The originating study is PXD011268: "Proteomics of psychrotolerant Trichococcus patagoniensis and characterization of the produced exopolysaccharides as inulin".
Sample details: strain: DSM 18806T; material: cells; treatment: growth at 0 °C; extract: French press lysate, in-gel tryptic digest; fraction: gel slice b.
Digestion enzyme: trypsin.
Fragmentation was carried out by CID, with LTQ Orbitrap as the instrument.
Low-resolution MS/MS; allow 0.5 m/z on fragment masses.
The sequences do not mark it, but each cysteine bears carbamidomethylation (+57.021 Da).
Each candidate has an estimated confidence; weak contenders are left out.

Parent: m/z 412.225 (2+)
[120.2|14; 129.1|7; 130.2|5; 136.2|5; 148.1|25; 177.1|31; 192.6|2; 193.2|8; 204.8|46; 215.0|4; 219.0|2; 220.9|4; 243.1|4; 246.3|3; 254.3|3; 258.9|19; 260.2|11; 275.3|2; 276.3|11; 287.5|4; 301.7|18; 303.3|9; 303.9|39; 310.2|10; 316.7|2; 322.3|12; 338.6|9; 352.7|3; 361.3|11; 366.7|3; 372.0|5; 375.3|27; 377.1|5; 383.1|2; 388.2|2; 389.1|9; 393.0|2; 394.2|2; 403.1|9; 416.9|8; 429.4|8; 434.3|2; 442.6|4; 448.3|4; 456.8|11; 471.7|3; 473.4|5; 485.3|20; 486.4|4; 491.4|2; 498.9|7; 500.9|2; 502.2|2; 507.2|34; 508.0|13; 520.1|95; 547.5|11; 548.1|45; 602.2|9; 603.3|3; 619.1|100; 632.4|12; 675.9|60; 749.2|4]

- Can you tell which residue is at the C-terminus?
  E (glutamate).

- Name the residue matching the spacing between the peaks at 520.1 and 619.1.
  It works out to 99.0, which fits valine (V) (residue mass 99.1).

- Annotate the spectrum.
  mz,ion
177.1,a2
204.8,b2
258.9,y2-NH3
303.9,b3
310.2,y5++
338.6,b6++
389.1,y3-H2O or a4
403.1,p-H2O++
416.9,b4
520.1,y4
548.1,b5
602.2,y5-NH3
603.3,y5-NH3 M+1
619.1,y5
749.2,y6-NH3

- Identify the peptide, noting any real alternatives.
  GFVLMKE
ID confidence: 0.95

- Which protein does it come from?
  Glycosidase (C8U37_104101, A0A2T5INQ6), residues 581 to 587.

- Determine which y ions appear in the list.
  y4 and y5.